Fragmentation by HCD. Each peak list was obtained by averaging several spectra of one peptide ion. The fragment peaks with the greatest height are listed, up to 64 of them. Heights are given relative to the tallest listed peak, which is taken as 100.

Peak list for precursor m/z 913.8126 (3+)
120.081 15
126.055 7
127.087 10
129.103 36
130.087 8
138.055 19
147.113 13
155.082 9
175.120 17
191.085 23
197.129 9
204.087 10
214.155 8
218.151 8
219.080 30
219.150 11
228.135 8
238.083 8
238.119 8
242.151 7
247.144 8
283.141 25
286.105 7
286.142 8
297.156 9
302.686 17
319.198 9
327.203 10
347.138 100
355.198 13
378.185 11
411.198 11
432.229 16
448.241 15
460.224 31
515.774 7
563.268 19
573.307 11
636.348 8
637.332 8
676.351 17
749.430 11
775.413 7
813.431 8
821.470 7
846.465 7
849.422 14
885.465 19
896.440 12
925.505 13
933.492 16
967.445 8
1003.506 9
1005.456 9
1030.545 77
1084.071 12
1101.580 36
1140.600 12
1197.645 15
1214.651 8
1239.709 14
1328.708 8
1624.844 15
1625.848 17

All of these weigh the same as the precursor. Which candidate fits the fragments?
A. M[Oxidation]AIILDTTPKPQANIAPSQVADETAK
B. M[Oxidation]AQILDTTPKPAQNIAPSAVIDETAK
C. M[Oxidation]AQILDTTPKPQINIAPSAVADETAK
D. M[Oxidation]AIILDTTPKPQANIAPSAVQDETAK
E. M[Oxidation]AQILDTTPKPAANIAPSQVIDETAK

B

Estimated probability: 99%
Assigned peaks:
y1 147.113
y2 218.151
y3 319.198
y4 448.241
y5 563.268
y6 676.351
y7 775.413
y8 846.465
y9 933.492
y10 1030.545
y10++ 515.774
y11 1101.580
y13 1328.708
y16 1624.844
y18++ 925.505
y21++ 1084.071
y22++ 1140.600
b2 219.080
b3 347.138
b4 460.224
b5 573.307
y1-H2O 129.103
y1-NH3 130.087
y12-NH3 1197.645
b2-CH4SO 155.082
b3-CH4SO 283.141
a2 191.085
a4 432.229
internal-QI-CO 214.155
internal-NI 228.135
internal-QI 242.151
internal-PAQ 297.156
internal-TPK 327.203
internal-PSAV 355.198
internal-PAQN 411.198
internal-PKPAQN 636.348
y16 isotope 1625.848